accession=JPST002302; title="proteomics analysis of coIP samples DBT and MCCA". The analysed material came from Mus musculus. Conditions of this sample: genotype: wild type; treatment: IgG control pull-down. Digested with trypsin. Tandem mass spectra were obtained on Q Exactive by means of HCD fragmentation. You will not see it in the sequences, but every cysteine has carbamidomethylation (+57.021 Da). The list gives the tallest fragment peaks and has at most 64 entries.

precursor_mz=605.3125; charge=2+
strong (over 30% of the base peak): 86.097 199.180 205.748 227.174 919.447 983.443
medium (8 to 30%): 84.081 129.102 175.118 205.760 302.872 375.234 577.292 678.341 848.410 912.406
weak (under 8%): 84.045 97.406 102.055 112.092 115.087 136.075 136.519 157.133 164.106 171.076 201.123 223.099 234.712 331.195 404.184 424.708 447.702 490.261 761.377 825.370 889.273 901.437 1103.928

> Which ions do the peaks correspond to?
y1 = 175.118 | y3 = 375.234 | y4 = 490.261 | y5 = 577.292 | y6 = 678.341 | y7 = 825.370 | y8 = 912.406 | y9 = 983.443 | b2 = 227.174 | y7-64 = 761.377 | y7-18^2 = 404.184 | y8-64 = 848.410 | y8-18^2 = 447.702 | y9-64 = 919.447 | a2 = 199.180 | int. SL = 201.123 | imm L/I = 86.097

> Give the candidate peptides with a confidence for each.
LIASM(ox)TSDSLR
Certainty: almost certain

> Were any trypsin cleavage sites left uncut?
No, none.

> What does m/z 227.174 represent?
The identity of the m/z 227.174 peak is b2: the first 2 residues (LI), charge 1+.

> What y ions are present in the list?
y1, y3, y4, y5, y6, y7, y8 and y9.

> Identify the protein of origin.
Coagulation factor XIII A chain (F13a1, Q8BH61), residues 706 to 716.